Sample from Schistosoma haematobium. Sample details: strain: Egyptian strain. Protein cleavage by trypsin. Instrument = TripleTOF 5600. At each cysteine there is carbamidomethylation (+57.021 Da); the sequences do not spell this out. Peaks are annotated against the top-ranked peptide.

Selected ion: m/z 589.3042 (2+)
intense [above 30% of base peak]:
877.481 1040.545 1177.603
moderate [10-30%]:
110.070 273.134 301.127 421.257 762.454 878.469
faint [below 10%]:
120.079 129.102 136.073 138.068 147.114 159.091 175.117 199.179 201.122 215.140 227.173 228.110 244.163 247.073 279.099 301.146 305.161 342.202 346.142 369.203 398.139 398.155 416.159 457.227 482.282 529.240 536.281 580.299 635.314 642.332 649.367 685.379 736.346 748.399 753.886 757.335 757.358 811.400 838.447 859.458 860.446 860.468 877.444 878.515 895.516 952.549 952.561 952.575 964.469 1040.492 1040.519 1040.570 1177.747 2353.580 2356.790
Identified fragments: 175.117 y1 | 421.257 y3 | 536.281 y4 | 649.367 y5 | 762.454 y6 | 877.481 y7 | 1040.545 y8 | 301.127 b2 | 416.159 b3 | 529.240 b4 | 642.332 b5 | 757.358 b6 | 305.161 y2-NH3 | 859.458 y7-H2O | 860.446 y7-NH3 | 398.139 b3-H2O | 273.134 a2 | 580.299 precursor-H2O 2+ | 1177.603 precursor | 279.099 int(YD) | 342.202 int(DLL) | 110.070 imm(H) | 120.079 imm(F) | 136.073 imm(Y)
Call: HYDLLDVFR (confidence 0.99)
Molecular formula: C55H80N14O15; Precursor mass error: +0.9 ppm; Bonds covered: 7 of 8; Precursor neutral mass: 1176.594 Da